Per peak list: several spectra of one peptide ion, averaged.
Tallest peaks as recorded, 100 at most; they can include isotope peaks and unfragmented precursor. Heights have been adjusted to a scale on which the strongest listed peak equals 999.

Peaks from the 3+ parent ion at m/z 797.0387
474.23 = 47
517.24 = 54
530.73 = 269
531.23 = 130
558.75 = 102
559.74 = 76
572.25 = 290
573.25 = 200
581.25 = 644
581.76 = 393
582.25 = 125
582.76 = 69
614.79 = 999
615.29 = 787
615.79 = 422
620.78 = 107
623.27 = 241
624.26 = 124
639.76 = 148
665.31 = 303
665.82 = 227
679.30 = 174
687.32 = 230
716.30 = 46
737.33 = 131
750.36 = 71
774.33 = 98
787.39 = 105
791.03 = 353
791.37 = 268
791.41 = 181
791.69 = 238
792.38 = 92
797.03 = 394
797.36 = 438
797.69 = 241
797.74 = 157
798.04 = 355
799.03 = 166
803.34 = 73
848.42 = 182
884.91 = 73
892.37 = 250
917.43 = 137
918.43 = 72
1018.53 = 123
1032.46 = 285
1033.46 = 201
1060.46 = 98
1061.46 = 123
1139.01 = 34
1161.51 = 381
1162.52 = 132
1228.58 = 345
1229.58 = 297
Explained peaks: 687.32 y5, 917.43 y7 +MV, 1032.46 y8 +D, 1228.58 y10 +PV, 614.79 y10^2, 665.31 y11^2 +T, 623.27 b5, 892.37 b8 +PN[Deamidated]G, 1060.46 b10 +PA, 530.73 b10^2, 1161.51 b11 +T, 581.25 b11^2, 679.30 b13^2 +PV, 572.25 b11-H2O^2, 620.78 b12-H2O^2, 791.03 p-H2O^3, 797.03 p^3, 531.23 b10^2 M+1, 581.76 b11^2 M+1, 582.25 b11^2 M+2, 582.76 b11^2 M+3, 615.29 y10^2 M+1, 615.79 y10^2 M+2, 665.82 y11^2 M+1, 791.37 p-H2O^3 M+1, 791.69 p-H2O^3 M+2, 797.36 p^3 M+1, 797.69 p^3 M+2, 798.04 p^3 M+3, 918.43 y7 M+1, 1033.46 y8 M+1, 1061.46 b10 M+1, 1162.52 b11 M+1, 1229.58 y10 M+1
Best candidate: LN[Deamidated]EHQPN[Deamidated]GPATPVDMVVDYYK, probability 0.65; else LNEHQ[Deamidated]PN[Deamidated]GPATPVDMVVDYYK, probability 0.25
The doubt is over which residue is modified.
Source protein: Polyamine oxidase 1 (MPAO1, O64411); Residues: 174-194

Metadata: Sample origin: Zea mays. Peptide fragmentation: CID.